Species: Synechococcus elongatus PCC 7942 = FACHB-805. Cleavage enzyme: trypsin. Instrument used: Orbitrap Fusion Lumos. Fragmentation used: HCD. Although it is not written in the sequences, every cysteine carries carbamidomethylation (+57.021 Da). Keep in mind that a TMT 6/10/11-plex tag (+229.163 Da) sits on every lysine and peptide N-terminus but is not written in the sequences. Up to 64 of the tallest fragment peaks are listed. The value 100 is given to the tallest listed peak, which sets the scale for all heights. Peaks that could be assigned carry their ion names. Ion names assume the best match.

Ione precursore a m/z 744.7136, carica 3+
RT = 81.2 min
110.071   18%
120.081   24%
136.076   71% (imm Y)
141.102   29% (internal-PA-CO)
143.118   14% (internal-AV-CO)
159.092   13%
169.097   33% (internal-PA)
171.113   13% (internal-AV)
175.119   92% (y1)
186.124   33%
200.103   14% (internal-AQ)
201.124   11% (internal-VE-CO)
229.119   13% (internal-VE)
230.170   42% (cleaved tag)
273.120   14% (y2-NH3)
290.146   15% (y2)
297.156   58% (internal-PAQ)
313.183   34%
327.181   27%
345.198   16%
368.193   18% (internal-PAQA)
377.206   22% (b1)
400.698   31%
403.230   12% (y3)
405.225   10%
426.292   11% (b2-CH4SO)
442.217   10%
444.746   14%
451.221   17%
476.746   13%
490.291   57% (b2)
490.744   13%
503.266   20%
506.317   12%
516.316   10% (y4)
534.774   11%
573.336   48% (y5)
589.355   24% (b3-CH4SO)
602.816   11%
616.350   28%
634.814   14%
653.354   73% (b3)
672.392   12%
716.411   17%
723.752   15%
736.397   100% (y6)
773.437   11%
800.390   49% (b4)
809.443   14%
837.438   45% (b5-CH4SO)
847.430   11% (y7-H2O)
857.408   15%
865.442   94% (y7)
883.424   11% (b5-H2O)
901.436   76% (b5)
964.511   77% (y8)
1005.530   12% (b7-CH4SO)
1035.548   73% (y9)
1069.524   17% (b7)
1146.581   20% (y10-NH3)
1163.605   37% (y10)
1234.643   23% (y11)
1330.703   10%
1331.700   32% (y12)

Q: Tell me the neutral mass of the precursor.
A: With 1.00728 as the proton mass, (m/z − 1.00728) × 3 = 2231.119 Da.

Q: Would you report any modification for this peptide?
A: Yes, the peptide has oxidation on M1 and oxidation on M4.

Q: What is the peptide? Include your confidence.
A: M[+15.9949]LYM[+15.9949]TPAQAVEYGLIDR (very strong)

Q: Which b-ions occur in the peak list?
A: b1, b2, b3, b4, b5 and b7.

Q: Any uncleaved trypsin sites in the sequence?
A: Zero.

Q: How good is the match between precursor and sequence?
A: Theoretical m/z = 744.7129, thus error = +0.9 ppm.